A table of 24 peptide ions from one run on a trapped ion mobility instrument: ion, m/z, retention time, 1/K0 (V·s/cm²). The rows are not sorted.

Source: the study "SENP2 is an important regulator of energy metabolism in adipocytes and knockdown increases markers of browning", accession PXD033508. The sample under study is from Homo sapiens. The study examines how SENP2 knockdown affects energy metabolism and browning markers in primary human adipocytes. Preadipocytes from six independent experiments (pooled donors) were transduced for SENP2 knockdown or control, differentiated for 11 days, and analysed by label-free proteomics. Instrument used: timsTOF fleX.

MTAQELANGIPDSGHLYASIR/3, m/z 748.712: 46.8 min, 1/K0 0.945
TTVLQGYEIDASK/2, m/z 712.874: 30.9 min, 1/K0 0.966
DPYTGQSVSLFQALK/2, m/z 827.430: 56.4 min, 1/K0 1.028
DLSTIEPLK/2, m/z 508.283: 30.7 min, 1/K0 0.811
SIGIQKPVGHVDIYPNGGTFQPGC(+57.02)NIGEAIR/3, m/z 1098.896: 42.3 min, 1/K0 1.122
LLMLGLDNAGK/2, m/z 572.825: 44.3 min, 1/K0 0.876
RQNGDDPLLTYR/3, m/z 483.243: 21.0 min, 1/K0 0.735
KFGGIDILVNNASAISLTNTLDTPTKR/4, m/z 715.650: 60.9 min, 1/K0 0.956
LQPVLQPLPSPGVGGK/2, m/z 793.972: 37.1 min, 1/K0 1.020
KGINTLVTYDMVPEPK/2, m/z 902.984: 39.1 min, 1/K0 1.116
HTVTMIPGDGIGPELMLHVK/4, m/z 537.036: 50.1 min, 1/K0 0.848
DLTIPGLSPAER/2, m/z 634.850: 45.0 min, 1/K0 0.907
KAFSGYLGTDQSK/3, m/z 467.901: 13.4 min, 1/K0 0.756
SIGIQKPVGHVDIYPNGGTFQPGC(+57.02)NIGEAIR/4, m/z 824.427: 42.4 min, 1/K0 0.889
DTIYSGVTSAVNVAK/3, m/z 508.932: 36.7 min, 1/K0 0.818
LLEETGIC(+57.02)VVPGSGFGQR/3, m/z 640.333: 46.2 min, 1/K0 0.917
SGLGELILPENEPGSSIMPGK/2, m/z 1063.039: 55.8 min, 1/K0 1.182
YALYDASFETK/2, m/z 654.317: 34.6 min, 1/K0 0.934
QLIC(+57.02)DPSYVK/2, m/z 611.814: 22.3 min, 1/K0 0.928
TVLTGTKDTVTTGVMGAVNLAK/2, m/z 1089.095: 43.8 min, 1/K0 1.259
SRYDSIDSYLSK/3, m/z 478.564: 28.6 min, 1/K0 0.736
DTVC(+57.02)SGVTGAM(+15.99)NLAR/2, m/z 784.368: 19.2 min, 1/K0 1.003
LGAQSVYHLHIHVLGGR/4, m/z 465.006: 30.6 min, 1/K0 0.792
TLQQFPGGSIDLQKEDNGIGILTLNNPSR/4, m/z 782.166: 56.9 min, 1/K0 1.001